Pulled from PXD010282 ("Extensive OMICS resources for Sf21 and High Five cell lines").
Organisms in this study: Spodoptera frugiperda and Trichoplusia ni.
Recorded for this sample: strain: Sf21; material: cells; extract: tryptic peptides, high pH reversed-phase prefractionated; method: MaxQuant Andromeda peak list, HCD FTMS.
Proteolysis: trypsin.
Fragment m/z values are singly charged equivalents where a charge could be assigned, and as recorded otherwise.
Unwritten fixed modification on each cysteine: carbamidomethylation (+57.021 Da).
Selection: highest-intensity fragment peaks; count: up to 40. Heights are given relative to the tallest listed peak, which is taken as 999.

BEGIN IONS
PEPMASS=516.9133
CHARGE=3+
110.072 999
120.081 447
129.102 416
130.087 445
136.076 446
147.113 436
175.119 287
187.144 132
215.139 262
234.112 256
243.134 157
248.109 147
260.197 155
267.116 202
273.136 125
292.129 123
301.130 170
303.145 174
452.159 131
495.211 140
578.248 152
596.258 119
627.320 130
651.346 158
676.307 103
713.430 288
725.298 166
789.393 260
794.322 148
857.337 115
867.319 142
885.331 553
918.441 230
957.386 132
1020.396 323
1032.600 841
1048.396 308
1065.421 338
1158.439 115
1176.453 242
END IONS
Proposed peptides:
* HYGHTECYQLLK [99%]
Mods: only the fixed ones | Elemental formula: C69H101N19O20S | Calculated monoisotopic mass: 1547.7191 Da | Error: -0.7 ppm | Cleavages seen: 9 of 11 | Observed mass: 1547.718 Da | Order not fixed by the main ion series: H1-Y2, G3-H4
Matched peaks:
147.113,y1
260.197,y2
187.144,y3(2+)
301.130,b2
495.211,b4
248.109,b4(2+)
596.258,b5
725.298,b6
885.331,b7
1048.396,b8
1176.453,b9
129.102,y1-H2O
130.087,y1-NH3
578.248,b5-H2O
867.319,b7-H2O
1158.439,b9-H2O
273.136,a2
857.337,a7
1020.396,a8
292.129,internal YQ
452.159,internal CYQ
110.072,immonium H
136.076,immonium Y